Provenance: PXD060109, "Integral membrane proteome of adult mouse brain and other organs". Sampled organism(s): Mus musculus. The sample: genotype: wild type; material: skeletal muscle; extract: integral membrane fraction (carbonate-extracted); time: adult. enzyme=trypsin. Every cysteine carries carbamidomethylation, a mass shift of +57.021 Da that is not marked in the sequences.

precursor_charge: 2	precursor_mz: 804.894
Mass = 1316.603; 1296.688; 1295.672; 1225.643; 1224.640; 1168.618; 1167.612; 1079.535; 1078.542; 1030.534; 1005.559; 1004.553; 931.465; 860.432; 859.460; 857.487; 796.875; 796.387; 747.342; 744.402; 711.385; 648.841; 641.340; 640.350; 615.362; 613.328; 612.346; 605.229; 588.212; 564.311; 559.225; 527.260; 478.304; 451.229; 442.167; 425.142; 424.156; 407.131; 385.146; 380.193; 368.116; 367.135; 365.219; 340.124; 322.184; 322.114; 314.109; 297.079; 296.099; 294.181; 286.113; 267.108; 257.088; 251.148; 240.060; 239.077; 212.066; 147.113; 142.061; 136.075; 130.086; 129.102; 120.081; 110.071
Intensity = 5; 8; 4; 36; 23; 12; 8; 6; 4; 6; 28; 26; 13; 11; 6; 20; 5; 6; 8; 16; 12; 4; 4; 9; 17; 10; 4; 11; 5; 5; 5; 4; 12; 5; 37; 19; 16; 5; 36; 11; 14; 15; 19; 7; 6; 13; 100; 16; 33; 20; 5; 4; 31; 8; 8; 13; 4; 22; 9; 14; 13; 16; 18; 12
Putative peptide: [Formyl]-NNGAGYFLEHLAFK [80%] / other [20%]
Measured neutral mass: 1607.773 Da
Peak annotations:
110.071: Imm-H
120.081: Imm-F
129.102: y1-H2O
130.086: y1-NH3
136.075: Imm-Y
147.113: y1
239.077: b2-H2O
240.060: b2-NH3
251.148: int HL
257.088: b2
267.108: int EH
286.113: a3
294.181: y2
296.099: b3-H2O
297.079: b3-NH3
314.109: b3
365.219: y3
367.135: b4-H2O
368.116: b4-NH3
380.193: int LEH
385.146: b4
424.156: b5-H2O
425.142: b5-NH3
442.167: b5
451.229: int EHLA
478.304: y4
527.260: int FLEH
605.229: b6
615.362: y5
744.402: y6
857.487: y7
1004.553: y8
1005.559: y8 13C
1167.612: y9
1224.640: y10
1295.672: y11